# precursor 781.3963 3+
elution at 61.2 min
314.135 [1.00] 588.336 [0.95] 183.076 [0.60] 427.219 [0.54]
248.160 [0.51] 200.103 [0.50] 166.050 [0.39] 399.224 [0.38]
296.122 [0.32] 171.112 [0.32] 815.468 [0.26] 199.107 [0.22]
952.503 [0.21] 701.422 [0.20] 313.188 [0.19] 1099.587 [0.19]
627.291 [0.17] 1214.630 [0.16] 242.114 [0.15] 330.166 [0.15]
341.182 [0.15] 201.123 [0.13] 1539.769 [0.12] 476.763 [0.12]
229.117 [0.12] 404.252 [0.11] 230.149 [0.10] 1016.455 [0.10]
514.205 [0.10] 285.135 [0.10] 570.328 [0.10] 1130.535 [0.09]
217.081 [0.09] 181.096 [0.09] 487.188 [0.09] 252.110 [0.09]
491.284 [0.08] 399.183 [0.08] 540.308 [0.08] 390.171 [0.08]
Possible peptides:
#1 AQPTDLLEM[+15.9949]LDFHNLPSGVTK: medium
#2 AQP[+15.9949]TDLLEMLDFHNLPSGVTK: very low
These differ only in where the modification sits.
Protein match: Collagen alpha-1(V) chain (Col5a1, Q9JI03); Location: 37-57; Measured neutral mass: 2341.167 Da
Explained peaks, assuming the first:
314.135 [1.00](internal PTD) 588.336 [0.95](y6) 183.076 [0.60](b2-NH3) 427.219 [0.54](internal PTDL)
248.160 [0.51](y2) 200.103 [0.50](b2) 166.050 [0.39](unknown) 399.224 [0.38](y8-H2O++)
296.122 [0.32](internal PTD-H2O) 171.112 [0.32](internal PT-CO) 815.468 [0.26](y8) 199.107 [0.22](internal PT)
952.503 [0.21](unknown) 701.422 [0.20](y7) 313.188 [0.19](unknown) 1099.587 [0.19](y10)
627.291 [0.17](unknown) 1214.630 [0.16](y11) 242.114 [0.15](internal PSG) 330.166 [0.15](internal TDL)
341.182 [0.15](internal PSGV) 201.123 [0.13](internal VT) 1539.769 [0.12](unknown) 476.763 [0.12](y9++)
229.117 [0.12](internal DL) 404.252 [0.11](y4) 230.149 [0.10](y2-H2O) 1016.455 [0.10](unknown)
514.205 [0.10](internal DFHN) 285.135 [0.10](internal FH) 570.328 [0.10](y6-H2O) 1130.535 [0.09](unknown)
217.081 [0.09](internal TD) 181.096 [0.09](internal PT-H2O) 487.188 [0.09](unknown) 252.110 [0.09](internal HN)
491.284 [0.08](y5) 399.183 [0.08](unknown) 540.308 [0.08](unknown) 390.171 [0.08](internal LEM[+15.9949])

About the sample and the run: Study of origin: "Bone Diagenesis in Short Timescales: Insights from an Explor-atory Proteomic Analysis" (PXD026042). The sample was obtained from Rattus rattus. The digest was prepared with trypsin. MS used: Q Exactive HF.